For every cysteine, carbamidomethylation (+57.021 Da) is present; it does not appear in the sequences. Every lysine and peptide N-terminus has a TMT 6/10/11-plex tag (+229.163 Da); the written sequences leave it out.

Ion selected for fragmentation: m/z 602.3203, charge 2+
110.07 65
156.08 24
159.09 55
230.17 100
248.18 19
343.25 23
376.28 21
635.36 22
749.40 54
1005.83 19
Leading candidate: LYENLWH
Confidence: 99%
PTMs: only the fixed ones
Error: -2.2 ppm
Intensity explained: 85%
Bond coverage: 4 of 6
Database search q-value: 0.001
From protein: Claudin (cldn15la, B8JLG4)
Protein's organism: Danio rerio
Neutral mass: 1202.626 Da
Order not shown by the fragments: Y2-E3, L5-W6
Fragment matches: intact tag at 230.17, immonium H at 110.07, immonium W at 159.09, b4 at 749.40, y1 at 156.08, b1 at 343.25, b3 at 635.36

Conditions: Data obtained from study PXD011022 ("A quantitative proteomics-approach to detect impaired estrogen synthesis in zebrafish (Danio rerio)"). The specimen is from Danio rerio. Conditions of this sample: material: liver; time: 21 days exposure. Digestion enzyme: trypsin. Which instrument? Q Exactive.